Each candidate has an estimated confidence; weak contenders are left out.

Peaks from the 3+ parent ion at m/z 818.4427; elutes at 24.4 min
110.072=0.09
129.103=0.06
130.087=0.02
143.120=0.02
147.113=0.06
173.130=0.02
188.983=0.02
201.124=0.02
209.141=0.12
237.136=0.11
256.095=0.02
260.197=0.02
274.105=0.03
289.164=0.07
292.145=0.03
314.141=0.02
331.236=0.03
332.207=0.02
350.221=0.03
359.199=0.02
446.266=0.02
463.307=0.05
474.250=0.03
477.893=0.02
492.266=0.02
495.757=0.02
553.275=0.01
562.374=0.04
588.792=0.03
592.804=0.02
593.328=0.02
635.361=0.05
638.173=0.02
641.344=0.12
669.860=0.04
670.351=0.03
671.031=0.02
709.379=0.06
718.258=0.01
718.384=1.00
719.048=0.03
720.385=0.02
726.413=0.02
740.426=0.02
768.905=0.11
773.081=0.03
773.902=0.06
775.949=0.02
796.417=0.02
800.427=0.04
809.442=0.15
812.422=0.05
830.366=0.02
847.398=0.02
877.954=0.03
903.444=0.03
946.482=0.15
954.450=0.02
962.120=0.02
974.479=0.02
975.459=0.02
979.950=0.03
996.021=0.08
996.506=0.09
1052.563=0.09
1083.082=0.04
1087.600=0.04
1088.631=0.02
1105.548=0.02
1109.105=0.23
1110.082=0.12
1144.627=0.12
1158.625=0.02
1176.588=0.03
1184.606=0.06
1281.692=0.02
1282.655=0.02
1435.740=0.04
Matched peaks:
289.164 → y3 +GGR
903.444 → y11
974.479 → y12 +A
1184.606 → y14 +PL
592.804 → y14 2+
877.954 → y19 2+
946.482 → y20 2+ +H
996.021 → y21 2+ +V
1052.563 → y22 2+ +L
1109.105 → y23 2+ +L
1158.625 → y24 2+ +V
237.136 → b2 +HV
350.221 → b3 +L
463.307 → b4 +L
562.374 → b5 +V
635.361 → b11 2+
740.426 → b13 2+ +PL
775.949 → b14 2+ +A
1083.082 → b22 2+
332.207 → b3-H2O
209.141 → a2
812.422 → precursor-H2O 3+
110.072 → immonium H
What it could be:
- HVLLVHELGRDPLAGGSVAAGDGGR - 0.90
Formula: C105H173N35O33
Calculated mass: 2452.2935 Da
Precursor mass error: +5.2 ppm
Share of listed intensity explained: 33%
Bonds covered: 10 of 24
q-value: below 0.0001
Order not shown by the fragments: E7-D11, P12-L13, G15-D22, G23-R25

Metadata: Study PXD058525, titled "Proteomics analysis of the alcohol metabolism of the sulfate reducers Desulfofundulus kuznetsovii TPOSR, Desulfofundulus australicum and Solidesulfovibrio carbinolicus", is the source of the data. The sample: material: cells; genotype: wild type; treatment: electron donor: methanol; dose: 20 mM; medium: sulfate basal medium with cobalt and vitamin B12; time: mid-exponential phase. Digestion: trypsin. The peptide ions were fragmented by HCD; the mass spectrometer was Orbitrap Exploris 480.